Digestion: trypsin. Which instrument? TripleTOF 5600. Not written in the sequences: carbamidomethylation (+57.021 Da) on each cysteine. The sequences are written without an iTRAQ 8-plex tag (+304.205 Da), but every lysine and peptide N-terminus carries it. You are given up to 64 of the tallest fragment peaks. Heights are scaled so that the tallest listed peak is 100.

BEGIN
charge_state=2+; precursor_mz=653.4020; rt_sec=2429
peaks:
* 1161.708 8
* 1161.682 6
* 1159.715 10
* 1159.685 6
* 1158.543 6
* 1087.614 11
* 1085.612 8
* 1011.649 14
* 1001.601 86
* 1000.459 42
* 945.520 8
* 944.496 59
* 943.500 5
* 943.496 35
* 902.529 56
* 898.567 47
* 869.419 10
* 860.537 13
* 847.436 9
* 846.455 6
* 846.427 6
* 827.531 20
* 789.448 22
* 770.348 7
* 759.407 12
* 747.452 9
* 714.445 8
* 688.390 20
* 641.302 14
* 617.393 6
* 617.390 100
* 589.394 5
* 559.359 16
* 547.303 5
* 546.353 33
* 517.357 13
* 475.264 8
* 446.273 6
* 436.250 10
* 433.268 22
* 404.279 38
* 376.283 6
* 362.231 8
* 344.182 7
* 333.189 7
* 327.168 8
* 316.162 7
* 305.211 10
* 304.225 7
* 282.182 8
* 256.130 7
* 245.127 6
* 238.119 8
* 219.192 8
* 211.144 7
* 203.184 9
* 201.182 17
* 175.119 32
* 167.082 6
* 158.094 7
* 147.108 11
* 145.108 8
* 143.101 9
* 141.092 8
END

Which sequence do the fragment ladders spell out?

With m/z 653.4020 and charge 2+, the precursor has a neutral mass of 1304.789 Da.

For the y series, read from the C-terminus and start from water plus a proton (19.018):
y1 175.119: +156.101 = R
y3 333.189: +158.070 = a gap, perhaps A + S, or G + T
y4 446.273: +113.084 = L/I
y5 559.359: +113.086 = L/I
y6 688.390: +129.031 = E
y7 789.448: +101.058 = T
y8 902.529: +113.081 = L/I
From the last y ion up to MH+: 403.27 = V with the terminal +304.21

The b-ion series, read from the N-terminus, with a start of 1.007 (one proton):
b1 404.279: +403.272 = V with the terminal +304.21
b2 517.357: +113.078 = L/I
b4 747.452: +230.095 = a gap, perhaps E + T, or M + V
b5 860.537: +113.085 = L/I

These singly charged ions give only part of the sequence: VLTELL{158.070}R. Any L could be I.

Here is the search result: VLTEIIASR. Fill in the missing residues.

AS accounts for the 158.070 gap (calc. 158.069).
Peptide mass: 1304.797 Da (calculated).

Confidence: confident
Assigned peaks: 175.12 y1, 333.19 y3, 446.27 y4, 559.36 y5, 688.39 y6, 789.45 y7, 902.53 y8, 404.28 b1, 517.36 b2, 747.45 b4, 860.54 b5, 158.09 y1-NH3, 245.13 y2-NH3, 316.16 y3-NH3, 376.28 a1, 344.18 internal-LTE, 305.21 cleaved tag